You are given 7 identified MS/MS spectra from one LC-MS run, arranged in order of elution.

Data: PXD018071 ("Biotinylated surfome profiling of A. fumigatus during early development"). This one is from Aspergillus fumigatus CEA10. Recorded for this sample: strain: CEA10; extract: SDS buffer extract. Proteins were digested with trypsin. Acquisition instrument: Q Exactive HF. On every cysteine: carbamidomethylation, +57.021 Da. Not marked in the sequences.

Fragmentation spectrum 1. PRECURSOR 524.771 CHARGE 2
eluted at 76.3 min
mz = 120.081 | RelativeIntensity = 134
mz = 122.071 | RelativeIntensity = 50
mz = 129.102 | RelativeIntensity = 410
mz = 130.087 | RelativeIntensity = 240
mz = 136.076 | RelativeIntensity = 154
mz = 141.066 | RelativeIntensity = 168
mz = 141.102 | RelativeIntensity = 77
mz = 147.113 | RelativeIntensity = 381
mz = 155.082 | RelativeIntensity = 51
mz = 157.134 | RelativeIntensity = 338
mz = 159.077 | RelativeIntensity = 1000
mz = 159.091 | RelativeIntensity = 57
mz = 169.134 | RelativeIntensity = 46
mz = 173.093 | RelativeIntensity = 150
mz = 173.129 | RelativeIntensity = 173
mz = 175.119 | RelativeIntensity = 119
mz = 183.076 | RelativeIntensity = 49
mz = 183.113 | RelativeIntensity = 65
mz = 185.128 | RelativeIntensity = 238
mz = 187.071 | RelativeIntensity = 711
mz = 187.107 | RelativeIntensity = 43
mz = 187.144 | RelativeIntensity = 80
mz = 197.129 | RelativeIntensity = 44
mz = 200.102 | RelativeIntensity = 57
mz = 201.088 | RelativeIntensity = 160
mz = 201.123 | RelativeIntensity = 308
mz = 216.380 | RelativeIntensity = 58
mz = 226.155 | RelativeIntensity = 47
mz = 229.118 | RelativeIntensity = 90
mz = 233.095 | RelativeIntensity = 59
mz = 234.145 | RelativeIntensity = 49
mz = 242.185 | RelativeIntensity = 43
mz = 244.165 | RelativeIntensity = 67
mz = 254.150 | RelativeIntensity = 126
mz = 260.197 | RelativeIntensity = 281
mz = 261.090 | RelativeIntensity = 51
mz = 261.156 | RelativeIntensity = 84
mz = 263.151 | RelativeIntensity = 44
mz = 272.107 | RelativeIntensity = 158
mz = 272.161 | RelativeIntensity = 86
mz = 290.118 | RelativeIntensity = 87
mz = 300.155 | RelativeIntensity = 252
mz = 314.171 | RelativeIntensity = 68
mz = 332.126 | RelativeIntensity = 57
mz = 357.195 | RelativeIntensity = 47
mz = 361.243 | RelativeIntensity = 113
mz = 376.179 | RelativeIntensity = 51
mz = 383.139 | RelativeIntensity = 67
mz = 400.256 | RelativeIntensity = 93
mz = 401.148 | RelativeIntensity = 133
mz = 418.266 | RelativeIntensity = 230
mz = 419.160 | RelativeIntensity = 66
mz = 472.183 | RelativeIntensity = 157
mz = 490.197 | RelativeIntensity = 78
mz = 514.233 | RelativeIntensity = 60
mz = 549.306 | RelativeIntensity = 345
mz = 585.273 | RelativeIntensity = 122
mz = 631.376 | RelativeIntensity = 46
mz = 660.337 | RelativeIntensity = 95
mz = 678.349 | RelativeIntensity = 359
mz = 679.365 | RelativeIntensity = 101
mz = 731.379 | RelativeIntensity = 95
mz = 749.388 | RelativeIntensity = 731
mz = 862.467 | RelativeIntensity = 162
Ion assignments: {"147.113": "y1", "260.197": "y2", "361.243": "y3", "418.266": "y4", "549.306": "y5", "678.349": "y6", "749.388": "y7", "862.467": "y8", "187.071": "b2", "300.155": "b3", "129.102": "y1-H2O", "130.087": "y1-NH3", "242.185": "y2-H2O", "400.256": "y4-H2O", "660.337": "y6-H2O", "731.379": "y7-H2O", "159.077": "a2", "272.161": "a3", "157.134": "AL-CO internal", "173.093": "AE-CO internal", "183.076": "AE-H2O internal", "185.128": "AL internal", "201.088": "AE internal", "233.095": "EM-CO internal", "261.090": "EM internal", "272.107": "MGT-H2O internal", "290.118": "MGT internal", "314.171": "LAE internal", "332.126": "AEM internal", "419.160": "EMGT internal"}
Likeliest peptide: DALAEMGTIK [99%]
Stretches of unproven order: D1-A2

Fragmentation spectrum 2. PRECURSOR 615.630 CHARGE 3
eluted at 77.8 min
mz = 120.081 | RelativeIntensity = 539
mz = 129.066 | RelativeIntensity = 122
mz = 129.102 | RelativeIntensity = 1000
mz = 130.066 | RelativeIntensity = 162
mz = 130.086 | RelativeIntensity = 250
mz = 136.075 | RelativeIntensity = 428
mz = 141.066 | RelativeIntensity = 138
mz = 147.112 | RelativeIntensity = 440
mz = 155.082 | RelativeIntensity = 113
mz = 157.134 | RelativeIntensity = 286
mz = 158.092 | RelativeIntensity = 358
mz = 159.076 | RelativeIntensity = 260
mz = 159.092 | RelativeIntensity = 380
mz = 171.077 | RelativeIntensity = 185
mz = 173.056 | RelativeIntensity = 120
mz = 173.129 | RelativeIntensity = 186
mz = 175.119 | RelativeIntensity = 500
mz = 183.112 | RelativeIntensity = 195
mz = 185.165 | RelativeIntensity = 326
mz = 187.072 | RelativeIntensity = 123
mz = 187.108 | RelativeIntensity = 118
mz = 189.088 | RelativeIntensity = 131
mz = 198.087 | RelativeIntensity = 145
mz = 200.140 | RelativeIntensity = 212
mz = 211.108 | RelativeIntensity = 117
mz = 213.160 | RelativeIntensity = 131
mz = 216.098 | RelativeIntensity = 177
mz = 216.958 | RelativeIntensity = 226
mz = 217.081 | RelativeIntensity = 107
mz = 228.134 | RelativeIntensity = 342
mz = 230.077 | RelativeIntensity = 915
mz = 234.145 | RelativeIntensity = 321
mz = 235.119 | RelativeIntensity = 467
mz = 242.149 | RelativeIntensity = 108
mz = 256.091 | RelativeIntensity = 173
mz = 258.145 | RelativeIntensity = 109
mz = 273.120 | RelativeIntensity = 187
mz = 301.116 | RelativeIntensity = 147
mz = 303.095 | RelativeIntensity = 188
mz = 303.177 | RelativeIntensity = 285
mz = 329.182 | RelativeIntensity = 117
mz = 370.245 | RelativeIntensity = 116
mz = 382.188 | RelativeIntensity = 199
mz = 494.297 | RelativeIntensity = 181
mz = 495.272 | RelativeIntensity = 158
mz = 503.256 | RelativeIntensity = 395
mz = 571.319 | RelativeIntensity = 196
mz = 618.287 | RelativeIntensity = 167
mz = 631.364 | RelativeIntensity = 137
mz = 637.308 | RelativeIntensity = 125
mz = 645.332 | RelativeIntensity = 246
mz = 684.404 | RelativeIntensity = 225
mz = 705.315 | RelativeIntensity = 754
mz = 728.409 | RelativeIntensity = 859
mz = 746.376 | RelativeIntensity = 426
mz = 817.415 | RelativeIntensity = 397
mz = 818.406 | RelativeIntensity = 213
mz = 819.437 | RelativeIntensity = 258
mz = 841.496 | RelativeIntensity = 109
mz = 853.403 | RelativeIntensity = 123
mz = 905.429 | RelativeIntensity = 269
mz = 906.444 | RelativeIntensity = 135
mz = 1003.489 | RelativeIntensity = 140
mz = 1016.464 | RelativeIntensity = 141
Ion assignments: {"147.112": "y1", "234.145": "y2", "494.297": "y4", "728.409": "y6", "841.496": "y7", "230.077": "b3", "301.116": "b4", "129.102": "y1-H2O", "130.086": "y1-NH3", "273.120": "a4", "329.182": "TNI internal", "382.188": "PHF internal", "495.272": "IPHF internal", "120.081": "immonium F"}
Likeliest peptide: GGDASTDNATNIPHFISK [90%]
Stretches of unproven order: G1-D3, S5-N11, P13-H14, F15-I16
Looks chimeric with: KQISNLQQSISDAEQR (3+, m/z 615.65): y1 175.119, y2 303.177, b3 370.245, y4 503.256, b5 571.319, y5 618.287, b6 684.404, y6 705.315, y7 818.406, y8 905.429

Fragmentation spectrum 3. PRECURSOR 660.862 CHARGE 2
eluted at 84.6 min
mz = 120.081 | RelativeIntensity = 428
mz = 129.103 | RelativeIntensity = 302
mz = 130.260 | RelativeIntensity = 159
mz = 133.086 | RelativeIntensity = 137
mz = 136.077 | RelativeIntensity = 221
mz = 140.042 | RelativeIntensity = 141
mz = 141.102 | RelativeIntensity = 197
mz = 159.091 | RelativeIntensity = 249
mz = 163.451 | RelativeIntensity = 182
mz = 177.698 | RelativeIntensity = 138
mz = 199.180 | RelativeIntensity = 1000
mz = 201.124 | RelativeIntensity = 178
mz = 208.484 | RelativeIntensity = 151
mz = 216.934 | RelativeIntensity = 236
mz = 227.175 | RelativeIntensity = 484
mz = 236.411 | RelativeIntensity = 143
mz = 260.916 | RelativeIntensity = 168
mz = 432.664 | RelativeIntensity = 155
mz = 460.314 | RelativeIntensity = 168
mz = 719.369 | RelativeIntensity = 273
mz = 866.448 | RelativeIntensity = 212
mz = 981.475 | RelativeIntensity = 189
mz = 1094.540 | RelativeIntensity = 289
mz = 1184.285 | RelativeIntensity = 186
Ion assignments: {"719.369": "y7", "866.448": "y8", "981.475": "y9", "1094.540": "y10", "227.175": "b2", "129.103": "y1-H2O", "199.180": "a2", "120.081": "immonium F"}
Likeliest peptide: IILDFAQSTGQK [90%]
Stretches of unproven order: A6-K12

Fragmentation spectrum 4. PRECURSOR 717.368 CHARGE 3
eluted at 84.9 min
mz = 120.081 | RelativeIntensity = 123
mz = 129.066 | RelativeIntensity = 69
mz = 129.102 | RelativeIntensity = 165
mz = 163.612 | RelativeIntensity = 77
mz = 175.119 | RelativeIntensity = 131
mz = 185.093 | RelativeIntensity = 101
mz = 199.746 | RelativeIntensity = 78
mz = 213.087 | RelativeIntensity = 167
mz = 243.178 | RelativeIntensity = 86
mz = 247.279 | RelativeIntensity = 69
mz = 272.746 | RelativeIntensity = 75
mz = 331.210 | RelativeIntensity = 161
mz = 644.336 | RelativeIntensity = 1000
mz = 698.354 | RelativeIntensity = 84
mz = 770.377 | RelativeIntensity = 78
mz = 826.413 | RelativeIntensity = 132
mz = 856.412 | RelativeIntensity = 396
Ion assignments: {"175.119": "y1", "331.210": "y3", "644.336": "y6", "856.412": "y8", "698.354": "b6", "826.413": "b7", "129.066": "AG internal", "185.093": "PD-CO internal", "213.087": "PD internal", "120.081": "immonium F"}
Likeliest peptide: LPNPEFQLAAGGVPDPTDVGR [90%]
Stretches of unproven order: L1-F6, L8-V13, P14-D15, P16-D18, V19-G20

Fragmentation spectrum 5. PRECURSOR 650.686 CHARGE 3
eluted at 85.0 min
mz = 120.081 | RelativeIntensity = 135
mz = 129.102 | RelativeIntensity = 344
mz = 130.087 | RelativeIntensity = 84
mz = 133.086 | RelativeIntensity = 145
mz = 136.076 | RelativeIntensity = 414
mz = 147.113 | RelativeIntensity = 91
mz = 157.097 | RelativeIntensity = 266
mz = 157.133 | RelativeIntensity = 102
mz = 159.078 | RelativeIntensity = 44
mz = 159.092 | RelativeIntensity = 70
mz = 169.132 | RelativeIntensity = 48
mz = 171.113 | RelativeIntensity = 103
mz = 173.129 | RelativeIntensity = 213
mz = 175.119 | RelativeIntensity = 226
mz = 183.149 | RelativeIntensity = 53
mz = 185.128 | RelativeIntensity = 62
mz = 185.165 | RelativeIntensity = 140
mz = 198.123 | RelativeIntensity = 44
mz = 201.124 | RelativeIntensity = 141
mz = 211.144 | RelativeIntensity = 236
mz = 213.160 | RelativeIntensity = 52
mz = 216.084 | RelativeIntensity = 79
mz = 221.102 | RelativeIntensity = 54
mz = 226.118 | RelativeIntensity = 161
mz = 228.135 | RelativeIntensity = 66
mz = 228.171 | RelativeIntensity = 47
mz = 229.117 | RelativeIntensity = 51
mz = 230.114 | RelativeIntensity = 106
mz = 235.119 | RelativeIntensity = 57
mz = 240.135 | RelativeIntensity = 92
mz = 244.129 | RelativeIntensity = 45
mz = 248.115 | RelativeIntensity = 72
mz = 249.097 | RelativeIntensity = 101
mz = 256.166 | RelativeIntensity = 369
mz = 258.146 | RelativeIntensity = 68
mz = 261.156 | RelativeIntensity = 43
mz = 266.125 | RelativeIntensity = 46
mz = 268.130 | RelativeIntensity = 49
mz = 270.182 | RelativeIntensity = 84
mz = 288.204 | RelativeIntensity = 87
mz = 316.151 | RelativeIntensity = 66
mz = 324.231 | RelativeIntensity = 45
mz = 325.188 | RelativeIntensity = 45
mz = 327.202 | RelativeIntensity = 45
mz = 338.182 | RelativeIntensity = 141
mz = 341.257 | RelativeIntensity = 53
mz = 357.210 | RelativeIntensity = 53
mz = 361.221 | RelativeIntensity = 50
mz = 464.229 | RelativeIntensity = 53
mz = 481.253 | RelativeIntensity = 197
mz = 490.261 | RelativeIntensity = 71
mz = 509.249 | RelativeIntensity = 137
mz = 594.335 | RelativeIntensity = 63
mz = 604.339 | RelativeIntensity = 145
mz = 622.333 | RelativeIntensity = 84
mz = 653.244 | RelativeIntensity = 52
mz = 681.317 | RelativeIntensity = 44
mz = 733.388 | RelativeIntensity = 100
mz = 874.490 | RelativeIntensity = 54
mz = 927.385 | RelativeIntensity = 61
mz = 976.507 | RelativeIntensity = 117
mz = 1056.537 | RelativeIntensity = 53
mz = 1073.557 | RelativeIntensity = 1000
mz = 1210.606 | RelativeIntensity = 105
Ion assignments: {"175.119": "y1", "288.204": "y2", "604.339": "y6", "733.388": "y7", "976.507": "y10", "1073.557": "y11", "1210.606": "y12", "157.097": "b2", "256.166": "b3", "1056.537": "y11-NH3", "129.102": "a2", "228.171": "a3", "226.118": "GSV-H2O internal", "240.135": "LGS-H2O internal", "244.129": "GSV internal", "258.146": "LGS internal", "270.182": "GVL internal", "316.151": "SVE internal", "327.202": "GVLG internal", "357.210": "VLGS internal"}
Likeliest peptide: VGVLGSVQHPGSVEGASTLR [90%]
Stretches of unproven order: V1-G2, L4-Q8, G11-V13, G15-T18

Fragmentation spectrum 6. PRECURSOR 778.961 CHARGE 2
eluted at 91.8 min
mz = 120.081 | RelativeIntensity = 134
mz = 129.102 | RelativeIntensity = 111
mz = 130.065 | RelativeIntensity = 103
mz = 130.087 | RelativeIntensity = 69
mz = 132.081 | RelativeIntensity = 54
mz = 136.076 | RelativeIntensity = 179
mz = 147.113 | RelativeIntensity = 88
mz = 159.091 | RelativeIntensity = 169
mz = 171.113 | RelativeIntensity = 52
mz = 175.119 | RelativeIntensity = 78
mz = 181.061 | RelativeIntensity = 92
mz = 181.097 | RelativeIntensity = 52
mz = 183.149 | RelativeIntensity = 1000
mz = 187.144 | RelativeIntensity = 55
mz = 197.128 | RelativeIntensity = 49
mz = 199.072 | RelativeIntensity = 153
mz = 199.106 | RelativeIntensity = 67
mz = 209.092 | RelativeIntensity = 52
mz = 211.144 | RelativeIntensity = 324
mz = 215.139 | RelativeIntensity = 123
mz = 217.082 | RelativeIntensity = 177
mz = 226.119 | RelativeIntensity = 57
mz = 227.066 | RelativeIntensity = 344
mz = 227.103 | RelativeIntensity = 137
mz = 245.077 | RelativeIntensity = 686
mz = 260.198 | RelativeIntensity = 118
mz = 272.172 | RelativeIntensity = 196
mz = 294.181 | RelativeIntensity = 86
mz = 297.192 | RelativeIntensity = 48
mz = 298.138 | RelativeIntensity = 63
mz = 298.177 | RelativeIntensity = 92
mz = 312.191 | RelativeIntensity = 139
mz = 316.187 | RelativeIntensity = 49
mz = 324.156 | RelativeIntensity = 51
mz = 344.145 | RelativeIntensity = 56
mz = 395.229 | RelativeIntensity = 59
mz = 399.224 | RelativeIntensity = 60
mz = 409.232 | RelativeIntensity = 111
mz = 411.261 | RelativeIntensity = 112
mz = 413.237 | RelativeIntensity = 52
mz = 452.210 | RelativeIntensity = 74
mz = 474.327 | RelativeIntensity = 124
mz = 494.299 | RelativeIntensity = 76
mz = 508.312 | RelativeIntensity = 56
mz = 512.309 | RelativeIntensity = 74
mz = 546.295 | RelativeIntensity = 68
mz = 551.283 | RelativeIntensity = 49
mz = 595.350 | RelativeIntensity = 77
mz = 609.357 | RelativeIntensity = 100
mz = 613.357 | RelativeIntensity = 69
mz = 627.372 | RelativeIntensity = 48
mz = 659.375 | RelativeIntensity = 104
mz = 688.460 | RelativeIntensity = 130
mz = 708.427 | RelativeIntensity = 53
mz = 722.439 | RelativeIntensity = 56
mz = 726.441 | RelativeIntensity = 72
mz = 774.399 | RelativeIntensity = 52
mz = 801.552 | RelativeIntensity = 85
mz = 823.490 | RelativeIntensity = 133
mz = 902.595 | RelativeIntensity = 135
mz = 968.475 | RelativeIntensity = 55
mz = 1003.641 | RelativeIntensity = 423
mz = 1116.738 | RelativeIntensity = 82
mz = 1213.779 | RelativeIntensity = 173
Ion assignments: {"147.113": "y1", "260.198": "y2", "474.327": "y4", "688.460": "y6", "801.552": "y7", "902.595": "y8", "1003.641": "y9", "1116.738": "y10", "1213.779": "y11", "245.077": "b2", "344.145": "b3", "129.102": "y1-H2O", "130.087": "y1-NH3", "227.066": "b2-H2O", "217.082": "a2", "294.181": "PIT-H2O internal", "298.177": "ITT-H2O internal", "312.191": "PIT internal", "316.187": "ITT internal", "411.261": "VPIT internal", "413.237": "PITT internal", "627.372": "PITTLT internal"}
Likeliest peptide: EDVPITTLTLTILK [99%]
Stretches of unproven order: E1-D2, T9-L10, T11-I12

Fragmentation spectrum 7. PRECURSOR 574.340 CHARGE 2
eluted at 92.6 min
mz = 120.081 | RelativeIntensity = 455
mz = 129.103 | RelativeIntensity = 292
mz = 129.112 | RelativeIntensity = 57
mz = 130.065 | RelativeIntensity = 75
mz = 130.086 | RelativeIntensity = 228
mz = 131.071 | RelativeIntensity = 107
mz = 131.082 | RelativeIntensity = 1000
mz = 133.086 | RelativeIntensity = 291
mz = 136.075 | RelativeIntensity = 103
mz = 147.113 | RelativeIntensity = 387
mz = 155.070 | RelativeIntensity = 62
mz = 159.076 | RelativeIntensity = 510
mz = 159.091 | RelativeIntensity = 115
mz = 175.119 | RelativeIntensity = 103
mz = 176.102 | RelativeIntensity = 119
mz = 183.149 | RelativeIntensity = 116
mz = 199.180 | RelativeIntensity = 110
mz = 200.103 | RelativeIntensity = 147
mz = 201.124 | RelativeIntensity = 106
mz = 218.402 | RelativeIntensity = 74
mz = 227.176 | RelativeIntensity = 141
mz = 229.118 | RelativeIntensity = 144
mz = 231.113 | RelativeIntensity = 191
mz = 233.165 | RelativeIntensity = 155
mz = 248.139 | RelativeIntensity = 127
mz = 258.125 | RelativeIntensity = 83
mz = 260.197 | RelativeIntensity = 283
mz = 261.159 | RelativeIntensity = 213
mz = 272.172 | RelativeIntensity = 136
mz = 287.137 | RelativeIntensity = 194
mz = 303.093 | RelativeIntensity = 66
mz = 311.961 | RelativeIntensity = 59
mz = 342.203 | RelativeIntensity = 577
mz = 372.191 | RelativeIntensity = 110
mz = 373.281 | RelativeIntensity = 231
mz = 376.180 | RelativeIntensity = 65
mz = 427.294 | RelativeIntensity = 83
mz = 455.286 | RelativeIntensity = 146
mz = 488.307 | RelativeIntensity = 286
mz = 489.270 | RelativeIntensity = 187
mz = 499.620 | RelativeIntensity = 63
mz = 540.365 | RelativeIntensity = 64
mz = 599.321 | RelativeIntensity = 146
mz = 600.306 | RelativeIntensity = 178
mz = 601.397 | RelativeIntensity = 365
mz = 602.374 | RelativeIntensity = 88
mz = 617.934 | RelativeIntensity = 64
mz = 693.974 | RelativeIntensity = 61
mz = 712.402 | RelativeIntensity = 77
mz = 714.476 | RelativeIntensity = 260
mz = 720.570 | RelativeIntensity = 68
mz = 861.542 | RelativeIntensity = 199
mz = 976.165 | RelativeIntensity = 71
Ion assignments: {"147.113": "y1", "260.197": "y2", "373.281": "y3", "488.307": "y4", "601.397": "y5", "714.476": "y6", "861.542": "y7", "159.076": "b2", "287.137": "b3", "129.103": "y1-H2O", "130.086": "y1-NH3", "131.082": "a2", "199.180": "LL-CO internal", "200.103": "AQ internal", "201.124": "LD-CO internal", "227.176": "LL internal", "229.118": "LD internal", "233.165": "FL-CO internal", "261.159": "FL internal", "342.203": "LLD internal", "455.286": "LLDL internal", "489.270": "FLLD internal", "120.081": "immonium F"}
Likeliest peptide: SAQFLLDLLK [99%]
Stretches of unproven order: S1-A2